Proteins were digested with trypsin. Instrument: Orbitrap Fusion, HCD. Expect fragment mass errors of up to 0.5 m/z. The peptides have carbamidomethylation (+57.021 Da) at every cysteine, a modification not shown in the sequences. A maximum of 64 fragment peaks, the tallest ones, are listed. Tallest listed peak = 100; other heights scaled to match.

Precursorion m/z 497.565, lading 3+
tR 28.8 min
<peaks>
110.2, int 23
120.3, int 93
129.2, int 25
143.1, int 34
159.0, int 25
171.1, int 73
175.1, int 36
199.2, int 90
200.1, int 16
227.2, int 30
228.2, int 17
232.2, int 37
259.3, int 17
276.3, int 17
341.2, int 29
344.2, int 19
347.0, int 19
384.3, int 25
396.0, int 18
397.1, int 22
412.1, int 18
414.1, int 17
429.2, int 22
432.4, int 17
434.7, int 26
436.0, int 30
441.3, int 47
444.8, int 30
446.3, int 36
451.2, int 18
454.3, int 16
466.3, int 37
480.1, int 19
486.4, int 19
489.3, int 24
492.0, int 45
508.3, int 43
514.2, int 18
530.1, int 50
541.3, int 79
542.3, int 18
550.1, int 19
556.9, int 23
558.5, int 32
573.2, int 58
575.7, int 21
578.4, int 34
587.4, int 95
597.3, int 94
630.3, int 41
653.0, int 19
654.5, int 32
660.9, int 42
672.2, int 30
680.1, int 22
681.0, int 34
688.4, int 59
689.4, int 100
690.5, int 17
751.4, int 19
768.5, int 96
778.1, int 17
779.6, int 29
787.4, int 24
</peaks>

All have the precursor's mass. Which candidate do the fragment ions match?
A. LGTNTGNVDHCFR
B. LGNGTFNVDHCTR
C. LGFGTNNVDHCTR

Best fit: C
Series b and y, matched ions: 4 for A, 12 for B and 14 for C.

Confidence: 0.99
Annotated peaks:
110.2: immonium H
120.3: immonium F
143.1: a2
171.1: b2
175.1: y1
276.3: y2
436.0: y3
492.0: precursor-H2O 3+
508.3: y8 2+
573.2: y4
587.4: y10 2+
660.9: y11 2+
688.4: y5
689.4: y12 2+
787.4: y6